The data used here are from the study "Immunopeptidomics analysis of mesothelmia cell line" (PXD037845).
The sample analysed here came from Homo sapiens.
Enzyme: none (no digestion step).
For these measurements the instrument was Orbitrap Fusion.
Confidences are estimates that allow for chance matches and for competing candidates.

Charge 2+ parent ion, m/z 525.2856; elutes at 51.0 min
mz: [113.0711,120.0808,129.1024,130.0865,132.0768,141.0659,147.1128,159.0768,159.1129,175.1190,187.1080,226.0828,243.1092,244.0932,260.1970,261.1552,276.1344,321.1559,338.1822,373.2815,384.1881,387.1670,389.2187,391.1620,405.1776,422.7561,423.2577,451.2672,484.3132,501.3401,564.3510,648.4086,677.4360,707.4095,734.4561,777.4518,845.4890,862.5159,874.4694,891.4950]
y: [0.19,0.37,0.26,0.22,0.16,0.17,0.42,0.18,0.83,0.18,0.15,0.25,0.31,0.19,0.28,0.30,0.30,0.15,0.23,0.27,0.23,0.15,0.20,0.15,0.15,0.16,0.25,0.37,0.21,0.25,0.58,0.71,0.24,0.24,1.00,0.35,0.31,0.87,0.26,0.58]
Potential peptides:
* GTNEFQLLK (0.99)
Modifications: none | Bond coverage: 7 of 8 | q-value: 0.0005 | Protein's organism: Homo sapiens | Neutral mass: 1048.557 Da
Matched peaks: 120.0808 Imm-F, 129.1024 y1-H2O, 130.0865 y1-NH3, 141.0659 b2-H2O, 147.1128 y1, 159.0768 b2, 260.1970 y2, 373.2815 y3, 387.1670 internal-EFQ-H2O, 389.2187 internal-FQL, 391.1620 internal-NEF, 405.1776 internal-EFQ, 484.3132 y4-NH3, 501.3401 y4, 648.4086 y5, 777.4518 y6, 874.4694 y7-NH3, 891.4950 y7
Likely also present: SVQGIIIYR, 2+, precursor 524.81. Ions: 175.1190 y1, 187.1080 b2, 338.1822 y2, 451.2672 y3, 564.3510 y4, 677.4360 y5, 734.4561 y6, 862.5159 y7